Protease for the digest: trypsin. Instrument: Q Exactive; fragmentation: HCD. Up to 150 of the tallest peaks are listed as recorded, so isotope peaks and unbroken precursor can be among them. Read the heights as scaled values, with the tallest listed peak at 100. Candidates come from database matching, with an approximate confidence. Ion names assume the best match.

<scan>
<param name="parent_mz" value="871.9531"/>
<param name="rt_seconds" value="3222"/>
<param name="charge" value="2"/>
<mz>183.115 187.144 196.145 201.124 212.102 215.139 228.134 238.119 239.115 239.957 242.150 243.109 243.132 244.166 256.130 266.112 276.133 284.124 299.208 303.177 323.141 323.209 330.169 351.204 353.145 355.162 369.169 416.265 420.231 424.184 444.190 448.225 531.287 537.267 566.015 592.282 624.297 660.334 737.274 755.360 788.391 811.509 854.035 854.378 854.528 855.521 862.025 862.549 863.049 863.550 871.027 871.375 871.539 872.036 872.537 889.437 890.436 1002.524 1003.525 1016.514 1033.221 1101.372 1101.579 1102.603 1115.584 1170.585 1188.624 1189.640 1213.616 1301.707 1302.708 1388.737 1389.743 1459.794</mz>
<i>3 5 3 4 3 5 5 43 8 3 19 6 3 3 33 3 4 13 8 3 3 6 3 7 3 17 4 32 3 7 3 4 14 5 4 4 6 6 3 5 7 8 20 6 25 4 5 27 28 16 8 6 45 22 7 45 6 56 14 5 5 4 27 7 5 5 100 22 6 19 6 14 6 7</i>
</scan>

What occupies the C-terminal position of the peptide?
Arginine (R).

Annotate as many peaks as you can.
m/z 303.177: y2
m/z 416.265: y3
m/z 531.287: y4
m/z 660.334: y5
m/z 788.391: y6
m/z 889.437: y7
m/z 1002.524: y8
m/z 1188.624: y10
m/z 1301.707: y11
m/z 1388.737: y12
m/z 284.124: b3
m/z 355.162: b4
m/z 266.112: b3-H2O
m/z 424.184: b5-H2O
m/z 537.267: b6-H2O
m/z 624.297: b7-H2O
m/z 256.130: a3
m/z 183.115: SI-H2O internal
m/z 187.144: IT-CO internal
m/z 201.124: SI internal
m/z 215.139: IT internal
m/z 242.150: LQ internal
m/z 890.436: y7 M+1
m/z 1003.525: y8 M+1
m/z 1302.708: y11 M+1
m/z 1389.743: y12 M+1

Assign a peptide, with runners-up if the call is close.
DAPASISVITQEDLQR (99%)

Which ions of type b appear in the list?
b3 and b4.